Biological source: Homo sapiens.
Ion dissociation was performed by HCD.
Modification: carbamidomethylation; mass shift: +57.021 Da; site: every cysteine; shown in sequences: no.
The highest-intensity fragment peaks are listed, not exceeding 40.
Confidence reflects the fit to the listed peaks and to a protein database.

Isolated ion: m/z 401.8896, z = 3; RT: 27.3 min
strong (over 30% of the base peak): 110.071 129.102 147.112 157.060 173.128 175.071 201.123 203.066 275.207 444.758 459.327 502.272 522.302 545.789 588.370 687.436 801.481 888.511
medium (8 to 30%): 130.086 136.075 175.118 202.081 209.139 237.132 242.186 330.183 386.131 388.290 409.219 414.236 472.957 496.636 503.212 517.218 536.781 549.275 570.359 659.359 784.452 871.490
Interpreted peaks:
  129.102 y1-H2O
  130.086 y1-NH3
  147.112 y1
  173.128 a2
  175.071 int. SD-CO
  201.123 b2
  202.081 int. SN
  203.066 int. SD
  242.186 int. LK
  275.207 y2
  388.290 y3
  444.758 y8^2
  459.327 y4
  502.272 y9^2
  517.218 b5
  536.781 y10-H2O^2
  545.789 y10^2
  570.359 y5-H2O
  588.370 y5
  687.436 y6
  784.452 y7-NH3
  801.481 y7
  871.490 y8-NH3
  888.511 y8
Call: LSDSNVEALKK - 0.99
Mods: none
Formula: C51H90N14O19
Calculated monoisotopic mass: 1202.6507 Da
Precursor mass error: -3.1 ppm
Share of listed intensity explained: 72%
Bonds covered: 10 of 10
Source protein: Acetyl-coenzyme A thioesterase (ACOT12, Q8WYK0)
Location: 351-361
Taxon: Homo sapiens
Measured neutral mass: 1202.647 Da
Residues the ladder does not order: none